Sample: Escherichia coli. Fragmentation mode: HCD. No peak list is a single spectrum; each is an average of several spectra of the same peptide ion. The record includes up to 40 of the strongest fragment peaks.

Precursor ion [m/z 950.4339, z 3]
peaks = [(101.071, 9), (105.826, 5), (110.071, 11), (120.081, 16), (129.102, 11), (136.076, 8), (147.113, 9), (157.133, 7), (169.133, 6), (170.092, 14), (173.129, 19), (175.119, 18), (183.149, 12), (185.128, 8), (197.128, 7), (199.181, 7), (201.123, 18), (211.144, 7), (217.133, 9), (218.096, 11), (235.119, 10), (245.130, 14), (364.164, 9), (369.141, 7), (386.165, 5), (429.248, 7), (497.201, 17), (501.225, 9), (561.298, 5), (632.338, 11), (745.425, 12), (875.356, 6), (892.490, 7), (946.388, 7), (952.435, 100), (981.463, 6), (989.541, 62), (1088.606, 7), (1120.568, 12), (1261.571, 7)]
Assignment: NMPIGSGLGSSAC[Carbamidomethyl]SVVAALMAMNEHC[Carbamidomethyl]GK (prob. 60%)
Peak annotations: 110.071 = imm H, 129.102 = y1-18, 147.113 = y1, 218.096 = a2, 364.164 = y3, 501.225 = y4, 875.356 = y7, 946.388 = y8, 1261.571 = y11